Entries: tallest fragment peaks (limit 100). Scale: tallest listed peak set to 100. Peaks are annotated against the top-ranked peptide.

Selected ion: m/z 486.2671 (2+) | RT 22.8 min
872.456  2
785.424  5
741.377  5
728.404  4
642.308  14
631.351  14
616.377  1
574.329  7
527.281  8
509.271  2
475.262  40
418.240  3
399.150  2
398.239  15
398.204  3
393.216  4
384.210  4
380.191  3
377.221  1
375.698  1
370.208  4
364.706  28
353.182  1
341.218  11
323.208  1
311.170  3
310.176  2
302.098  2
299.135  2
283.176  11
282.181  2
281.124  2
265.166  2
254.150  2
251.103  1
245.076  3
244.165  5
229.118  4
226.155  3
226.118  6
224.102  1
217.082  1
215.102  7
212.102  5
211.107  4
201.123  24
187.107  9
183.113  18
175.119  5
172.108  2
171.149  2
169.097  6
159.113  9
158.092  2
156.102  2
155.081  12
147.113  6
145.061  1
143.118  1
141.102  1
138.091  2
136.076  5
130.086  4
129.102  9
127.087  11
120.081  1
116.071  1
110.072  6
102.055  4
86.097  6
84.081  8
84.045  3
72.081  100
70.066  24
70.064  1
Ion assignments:
  175.119 y1 +R
  418.240 y4 +SGV
  475.262 y5 +G
  574.329 y6 +V
  631.351 y7 +G
  728.404 y8 +P
  364.706 y8++
  785.424 y9 +G
  393.216 y9++
  872.456 y10 +S
  187.107 b2 +VS
  398.204 b5 +GPG
  158.092 y1-NH3
  384.210 y9-H2O++
  169.097 b2-H2O
  226.118 b3-H2O
  380.191 b5-H2O
  159.113 a2
  370.208 a5
  127.087 GP-CO internal
  145.061 SG internal
  155.081 GP internal
  212.102 GPG internal
  254.150 PGV internal
  299.135 SGPG internal
  311.170 GPGV internal
  70.066 immonium P
  72.081 immonium V
Leading candidate: VSGPGVGSGVR
P(correct): 99%
Modified residues: none | Elemental formula: C40H70N14O14 | Monoisotopic mass: 970.5196 Da | Error: +0.1 ppm | Organism: Sparus aurata | Precursor neutral mass: 970.520 Da
Probably co-isolated: EVVDEGPPK, 2+, precursor 485.25. Ions: y1 147.113, b2 229.118, y2 244.165, y3 341.218, y4 398.239, y5 527.281, y6 642.308, y7 741.377

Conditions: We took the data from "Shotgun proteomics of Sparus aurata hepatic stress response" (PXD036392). organism=Sparus aurata. Sample details: material: liver; trial: net handling; time: 45 days. Protein cleavage by trypsin. MS/MS acquired on Q Exactive.